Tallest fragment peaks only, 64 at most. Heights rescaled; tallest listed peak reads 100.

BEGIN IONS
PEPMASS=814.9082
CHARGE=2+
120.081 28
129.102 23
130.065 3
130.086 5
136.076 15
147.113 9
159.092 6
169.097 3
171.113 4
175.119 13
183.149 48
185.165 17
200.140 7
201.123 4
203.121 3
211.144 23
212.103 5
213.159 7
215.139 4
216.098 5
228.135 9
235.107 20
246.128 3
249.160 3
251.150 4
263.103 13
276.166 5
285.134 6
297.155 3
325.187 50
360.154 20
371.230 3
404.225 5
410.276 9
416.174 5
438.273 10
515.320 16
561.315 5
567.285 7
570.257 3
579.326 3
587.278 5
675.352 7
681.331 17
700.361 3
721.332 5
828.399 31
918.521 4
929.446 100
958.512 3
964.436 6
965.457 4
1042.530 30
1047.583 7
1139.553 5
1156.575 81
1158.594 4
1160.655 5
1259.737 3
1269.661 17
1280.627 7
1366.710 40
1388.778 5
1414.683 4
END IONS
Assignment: DFPINITFNYQTR
Estimated probability: 99%
Other contenders: -
Calculated monoisotopic mass: 1627.7995 Da | Precursor mass error: +1.5 ppm | Explained intensity: 74% | Bond coverage: 11 of 12 | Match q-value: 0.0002 | Protein match: Vitellogenin (NEMVEDRAFT_v1g205229, A7S177)
Ions assigned:
- 175.119: y1
- 276.166: y2
- 404.225: y3
- 567.285: y4
- 681.331: y5
- 828.399: y6
- 929.446: y7
- 1042.530: y8
- 1156.575: y9
- 1269.661: y10
- 1366.710: y11
- 263.103: b2
- 360.154: b3
- 587.278: b5
- 700.361: b6
- 1139.553: y9-NH3
- 675.352: y11-NH3^2
- 570.257: b5-NH3
- 235.107: a2
- 183.149: PI-CO internal
- 200.140: IN-CO internal
- 211.144: PI internal
- 215.139: IT internal
- 228.135: IN internal
- 325.187: PIN internal
- 438.273: PINI internal
- 120.081: immonium F
- 136.076: immonium Y

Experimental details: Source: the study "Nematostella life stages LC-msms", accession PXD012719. Sample species: Nematostella vectensis. Protease for the digest: trypsin. Spectra were acquired on Q Exactive. The peak lists were processed by MaxQuant, which moves fragments of known charge to their 1+ m/z.